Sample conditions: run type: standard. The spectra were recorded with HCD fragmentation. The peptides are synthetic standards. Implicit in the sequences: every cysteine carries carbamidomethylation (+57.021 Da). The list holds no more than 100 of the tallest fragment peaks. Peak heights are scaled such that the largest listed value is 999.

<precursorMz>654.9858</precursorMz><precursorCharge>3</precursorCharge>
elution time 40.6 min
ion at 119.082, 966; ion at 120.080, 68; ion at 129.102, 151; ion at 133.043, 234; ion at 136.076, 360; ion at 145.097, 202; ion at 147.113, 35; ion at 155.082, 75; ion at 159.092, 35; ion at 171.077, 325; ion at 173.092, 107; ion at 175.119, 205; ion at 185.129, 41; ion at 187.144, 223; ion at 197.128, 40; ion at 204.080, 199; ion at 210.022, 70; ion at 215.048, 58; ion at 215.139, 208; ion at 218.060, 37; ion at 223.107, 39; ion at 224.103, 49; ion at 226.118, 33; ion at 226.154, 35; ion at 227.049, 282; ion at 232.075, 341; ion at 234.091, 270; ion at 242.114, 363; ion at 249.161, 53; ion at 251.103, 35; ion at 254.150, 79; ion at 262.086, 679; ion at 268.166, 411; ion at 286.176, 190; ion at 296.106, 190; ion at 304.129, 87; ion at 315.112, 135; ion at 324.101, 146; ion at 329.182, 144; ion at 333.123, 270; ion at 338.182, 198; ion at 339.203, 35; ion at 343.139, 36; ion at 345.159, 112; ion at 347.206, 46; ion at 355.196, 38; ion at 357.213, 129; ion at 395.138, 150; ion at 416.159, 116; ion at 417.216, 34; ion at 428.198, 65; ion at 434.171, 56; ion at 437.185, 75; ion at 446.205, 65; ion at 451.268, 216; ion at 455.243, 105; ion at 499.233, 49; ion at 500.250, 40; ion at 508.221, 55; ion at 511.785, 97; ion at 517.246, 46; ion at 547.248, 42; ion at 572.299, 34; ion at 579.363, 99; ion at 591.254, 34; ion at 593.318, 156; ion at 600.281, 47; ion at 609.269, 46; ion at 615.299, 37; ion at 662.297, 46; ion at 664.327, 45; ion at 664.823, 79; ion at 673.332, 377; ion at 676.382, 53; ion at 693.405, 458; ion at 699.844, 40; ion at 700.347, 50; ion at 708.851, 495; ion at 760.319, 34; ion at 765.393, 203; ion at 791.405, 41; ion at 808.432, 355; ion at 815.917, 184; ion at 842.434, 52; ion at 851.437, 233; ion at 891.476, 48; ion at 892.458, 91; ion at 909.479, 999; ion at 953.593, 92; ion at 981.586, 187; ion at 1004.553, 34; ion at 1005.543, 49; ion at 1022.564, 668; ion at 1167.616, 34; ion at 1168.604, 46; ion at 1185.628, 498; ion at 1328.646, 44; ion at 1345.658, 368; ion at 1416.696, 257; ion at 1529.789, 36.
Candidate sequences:
1) TCATLACYLTDNKLYR 99%
Modifications: only the fixed ones; Precursor mass error: +0.8 ppm; Precursor neutral mass: 1961.936 Da
Fragment matches: 133.04 immonium C(cam); 136.08 immonium Y; 145.10 int AT-CO; 155.08 int AT-H2O; 173.09 int AT; 175.12 y1; 185.13 int LA; 187.14 int TL-CO; 197.13 int TL-H2O; 204.08 int CA-CO; 215.14 int TL; 232.08 int CA; 234.09 a2; 262.09 b2; 268.17 int ATL-H2O; 286.18 int ATL; 296.11 int CY-CO; 315.11 b3-H2O; 324.10 int CY; 333.12 b3; 338.18 y2; 345.16 int LAC; 347.21 y5 2+; 357.21 int ATLA; 395.14 int ACY; 416.16 b4-H2O; 434.17 b4; 437.19 int CYL; 446.21 int CATL; 451.27 y3; 455.24 y7 2+; 508.22 int LACY; 511.79 y8 2+; 579.36 y4; 593.32 y9 2+; 600.28 b6-H2O; 664.33 y10-H2O 2+; 664.82 y10-NH3 2+; 673.33 y10 2+; 676.38 y5-NH3; 693.41 y5; 699.84 y11-H2O 2+; 700.35 y11-H2O 2+ M+1; 708.85 y11 2+; 760.32 b7-H2O; 765.39 y12 2+; 791.41 y6-NH3; 808.43 y6; 815.92 y13 2+; 842.43 y14-H2O 2+; 851.44 y14 2+; 891.48 y7-H2O; 892.46 y7-NH3; 909.48 y7; 1004.55 y8-H2O; 1005.54 y8-NH3; 1022.56 y8; 1167.62 y9-H2O; 1168.60 y9-NH3; 1185.63 y9; 1345.66 y10; 1416.70 y11; 1529.79 y12